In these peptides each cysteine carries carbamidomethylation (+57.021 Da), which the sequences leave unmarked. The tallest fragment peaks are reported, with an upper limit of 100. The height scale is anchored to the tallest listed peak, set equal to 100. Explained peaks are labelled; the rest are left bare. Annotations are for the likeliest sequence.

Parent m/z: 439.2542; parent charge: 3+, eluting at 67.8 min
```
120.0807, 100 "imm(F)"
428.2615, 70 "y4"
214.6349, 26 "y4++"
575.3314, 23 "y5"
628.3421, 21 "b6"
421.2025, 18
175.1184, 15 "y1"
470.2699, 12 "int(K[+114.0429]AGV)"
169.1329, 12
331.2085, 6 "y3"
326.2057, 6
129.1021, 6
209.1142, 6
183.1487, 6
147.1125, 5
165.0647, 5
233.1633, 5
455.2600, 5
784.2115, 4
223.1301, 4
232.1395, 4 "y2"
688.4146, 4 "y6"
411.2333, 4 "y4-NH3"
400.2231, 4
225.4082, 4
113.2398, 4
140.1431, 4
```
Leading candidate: SAK[+114.0429]AGVIFPVGR
Est. probability: 0.99
Precursor error: -0.0 ppm
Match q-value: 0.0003
Protein: Core histone macro-H2A.1 (MACROH2A1, O75367)
Protein positions: 16-27
Organism: Homo sapiens
Observed mass: 1314.741 Da

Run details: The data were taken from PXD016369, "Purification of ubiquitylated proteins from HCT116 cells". Species: Homo sapiens. Experimental condition: strain: HCT116; material: cells; health: colon carcinoma; treatment: untreated; dose: 0 M; time: 0 min; extract: di-Gly peptide enrichment of TUBE-captured ubiquitylated proteins. Enzymatic digestion was performed using trypsin. Mass spectrometer used: Q Exactive.